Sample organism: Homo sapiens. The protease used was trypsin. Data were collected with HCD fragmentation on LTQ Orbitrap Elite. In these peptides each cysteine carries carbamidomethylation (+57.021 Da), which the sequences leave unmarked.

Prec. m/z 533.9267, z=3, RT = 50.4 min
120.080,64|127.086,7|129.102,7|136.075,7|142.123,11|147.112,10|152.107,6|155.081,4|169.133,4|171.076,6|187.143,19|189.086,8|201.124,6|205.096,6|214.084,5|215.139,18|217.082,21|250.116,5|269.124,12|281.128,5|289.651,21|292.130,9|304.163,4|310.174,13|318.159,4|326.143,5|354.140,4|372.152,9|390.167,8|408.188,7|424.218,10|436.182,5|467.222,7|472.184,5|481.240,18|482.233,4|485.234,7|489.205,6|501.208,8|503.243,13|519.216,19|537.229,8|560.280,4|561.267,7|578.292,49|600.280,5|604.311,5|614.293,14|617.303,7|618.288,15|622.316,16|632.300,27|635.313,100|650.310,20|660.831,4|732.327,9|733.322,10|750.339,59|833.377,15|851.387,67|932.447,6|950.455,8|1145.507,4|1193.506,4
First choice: LTGSSGFVTDGPGNYK
ID confidence: 99%
Monoisotopic mass: 1598.7577 Da; Precursor mass error: +0.4 ppm; Explained intensity: 79%; From protein: Attractin (ATRN, O75882); Protein positions: 138-153; Organism: Homo sapiens; Neutral mass: 1598.758 Da; Order taken from the database: L1-T2, G3-G6
Matched peaks:
120.080,64 imm F|127.086,7 int(GP-CO)|129.102,7 y1-H2O|136.075,7 imm Y|142.123,11 none|147.112,10 y1|152.107,6 none|155.081,4 int(GP)|169.133,4 none|171.076,6 none|187.143,19 a2|189.086,8 int(TD-CO)|201.124,6 int(VT)|205.096,6 int(GF)|214.084,5 none|215.139,18 b2|217.082,21 int(TD)|250.116,5 none|269.124,12 int(PGN)|281.128,5 none|289.651,21 y5 2+|292.130,9 int(SGF)|304.163,4 int(GFV)|310.174,13 y2|318.159,4 y6 2+|326.143,5 int(GPGN)|354.140,4 none|372.152,9 none|390.167,8 none|408.188,7 none|424.218,10 y3|436.182,5 none|467.222,7 y9-NH3 2+|472.184,5 none|481.240,18 y4|482.233,4 none|485.234,7 b6-H2O|489.205,6 none|501.208,8 none|503.243,13 b6|519.216,19 none|537.229,8 none|560.280,4 none|561.267,7 y5-NH3|578.292,49 y5|600.280,5 none|604.311,5 none|614.293,14 none|617.303,7 none|618.288,15 y6-NH3|622.316,16 a7|632.300,27 b7-H2O|635.313,100 y6|650.310,20 b7|660.831,4 none|732.327,9 y7-H2O|733.322,10 none|750.339,59 y7|833.377,15 y8-H2O|851.387,67 y8|932.447,6 y9-H2O|950.455,8 y9|1145.507,4 none|1193.506,4 none